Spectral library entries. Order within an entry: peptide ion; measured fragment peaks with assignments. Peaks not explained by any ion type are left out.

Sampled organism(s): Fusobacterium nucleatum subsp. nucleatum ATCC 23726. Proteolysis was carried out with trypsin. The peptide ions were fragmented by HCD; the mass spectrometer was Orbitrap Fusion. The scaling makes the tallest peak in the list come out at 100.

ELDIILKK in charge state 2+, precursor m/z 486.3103
* 102.055 : 15 [a1]
* 129.102 : 100 [y1-H2O]
* 130.086 : 25 [y1-NH3]
* 147.113 : 45 [y1]
* 215.139 : 75 [a2]
* 225.124 : 28 [b2-H2O]
* 243.134 : 6 [b2]
* 257.198 : 13 [y2-H2O]
* 275.208 : 53 [y2]
* 340.151 : 23 [b3-H2O]
* 342.203 : 39 [internal-LDI]
* 358.162 : 7 [b3]
* 388.293 : 38 [y3]
* 453.236 : 10 [b4-H2O]
* 455.287 : 7 [internal-LDII]
* 477.306 : 6 [parent-H2O++]
* 501.377 : 43 [y4]
* 614.462 : 16 [y5]
* 729.488 : 32 [y6]
Match confidence: fairly confident, 95%
Alternatives: EIDLIIKK [doubtful, 5%]

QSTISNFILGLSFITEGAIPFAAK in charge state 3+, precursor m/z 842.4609
* 171.113 : 7 [internal-LG]
* 183.150 : 25 [internal-IP-CO]
* 199.181 : 6 [internal-IL-CO]
* 207.113 : 5 [internal-SF-CO]
* 211.145 : 30 [internal-IP]
* 215.139 : 5 [internal-TI]
* 216.098 : 5 [b2]
* 217.134 : 7 [internal-PF-CO]
* 218.150 : 9 [y2]
* 227.176 : 6 [internal-IL]
* 235.108 : 5 [internal-SF]
* 245.129 : 11 [internal-PF]
* 284.198 : 6 [internal-ILG]
* 288.120 : 6 [internal-TEG]
* 289.188 : 15 [y3]
* 299.136 : 5 [b3-H2O]
* 316.166 : 24 [internal-PFA]
* 349.152 : 5 [internal-SNF]
* 359.157 : 6 [internal-TEGA]
* 387.204 : 18 [internal-PFAA]
* 436.257 : 5 [y4]
* 462.237 : 6 [internal-ISNF]
* 533.310 : 100 [y5]
* 646.394 : 10 [y6]
* 760.365 : 10 [b7-H2O]
* 761.351 : 19 [b7-NH3]
* 774.453 : 24 [y8]
* 778.376 : 10 [b7]
* 873.450 : 9 [b8-H2O]
* 874.441 : 7 [b8-NH3]
* 891.460 : 7 [b8]
* 903.496 : 10 [y9]
* 986.534 : 5 [b9-H2O]
* 1004.544 : 24 [b9]
* 1043.552 : 5 [b10-H2O]
* 1061.566 : 6 [b10]
* 1117.627 : 6 [y11]
* 1243.671 : 5 [b12-H2O]
Match confidence: confident, 99%

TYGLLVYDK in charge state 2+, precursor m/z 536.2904
* 129.102 : 6 [y1-H2O]
* 130.086 : 4 [y1-NH3]
* 136.076 : 25 [imm Y]
* 143.118 : 2 [internal-GL-CO]
* 147.113 : 10 [y1]
* 171.113 : 5 [internal-GL]
* 185.165 : 5 [internal-LV-CO]
* 193.097 : 8 [internal-YG-CO]
* 199.181 : 1 [internal-LL-CO]
* 213.160 : 4 [internal-LV]
* 221.092 : 3 [internal-YG]
* 227.176 : 2 [internal-LL]
* 237.124 : 100 [a2]
* 244.130 : 2 [y2-H2O]
* 247.108 : 3 [b2-H2O]
* 262.140 : 17 [y2]
* 265.119 : 11 [b2]
* 279.098 : 2 [internal-YD]
* 284.197 : 29 [internal-GLL]
* 304.130 : 2 [b3-H2O]
* 322.140 : 11 [b3]
* 334.176 : 5 [internal-YGL]
* 378.166 : 2 [internal-VYD]
* 383.266 : 7 [internal-GLLV]
* 407.194 : 1 [y3-H2O]
* 425.204 : 30 [y3]
* 447.261 : 2 [internal-YGLL]
* 491.251 : 1 [internal-LVYD]
* 524.272 : 13 [y4]
* 637.356 : 9 [y5]
* 750.439 : 2 [y6]
* 807.462 : 22 [y7]
* 970.526 : 1 [y8]
Match confidence: confident, 99%

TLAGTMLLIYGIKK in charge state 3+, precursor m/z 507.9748
* 129.102 : 32 [y1-H2O]
* 130.086 : 6 [y1-NH3]
* 136.076 : 16 [imm Y]
* 147.113 : 10 [y1]
* 187.145 : 100 [a2]
* 199.181 : 7 [internal-LL-CO]
* 212.104 : 7 [internal-AGT-H2O]
* 215.140 : 15 [b2]
* 217.137 : 5 [internal-ML-CO]
* 227.176 : 7 [internal-LL]
* 230.114 : 16 [internal-AGT]
* 233.096 : 4 [internal-TM]
* 242.187 : 4 [internal-IK]
* 245.133 : 4 [internal-ML]
* 272.107 : 8 [internal-GTM-H2O]
* 275.209 : 16 [y2]
* 290.118 : 3 [internal-GTM]
* 334.178 : 11 [internal-IYG]
* 358.217 : 3 [internal-MLL]
* 445.315 : 14 [y4]
* 447.262 : 10 [internal-LIYG]
* 557.277 : 4 [b6-H2O]
* 608.380 : 23 [y5]
* 721.464 : 22 [y6]
* 834.549 : 26 [y7]
* 947.633 : 17 [y8]
* 1078.675 : 6 [y9]
Match confidence: confident, 99%